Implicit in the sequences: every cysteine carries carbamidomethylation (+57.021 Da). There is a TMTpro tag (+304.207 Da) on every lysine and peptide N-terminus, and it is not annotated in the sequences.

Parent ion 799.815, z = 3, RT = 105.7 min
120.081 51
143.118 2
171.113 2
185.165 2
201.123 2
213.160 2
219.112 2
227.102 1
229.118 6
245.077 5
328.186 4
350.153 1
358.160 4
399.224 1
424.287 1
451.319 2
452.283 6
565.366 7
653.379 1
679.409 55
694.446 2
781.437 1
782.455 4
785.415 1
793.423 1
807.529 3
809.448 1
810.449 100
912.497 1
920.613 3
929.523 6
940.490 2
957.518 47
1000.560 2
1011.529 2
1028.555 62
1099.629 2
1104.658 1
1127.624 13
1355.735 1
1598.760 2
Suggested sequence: IYLILPEFPLLQDSK, very strong
PTMs: only the fixed ones
Monoisotopic mass: 2396.4216 Da
Bonds covered: 7 of 14
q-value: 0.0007
From protein: Hect domain and RLD 3 (Predicted), isoform CRA_a (Herc3, A6K140)
Protein positions: 506-520
Organism: Rattus norvegicus
Measured neutral mass: 2396.423 Da
Interpreted peaks: 120.081: Imm-F, 451.319: y1, 653.379: y3, 694.446: b3, 781.437: y4, 807.529: b4, 920.613: b5, 1104.658: y7

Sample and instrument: The sample was prepared from Rattus norvegicus. Experimental condition: material: hippocampus; time: aged (70 weeks old at start); tmt mix: ethanol gavage and water gavage rats; fraction: 22. The protease here was trypsin. Recorded on Q Exactive HF.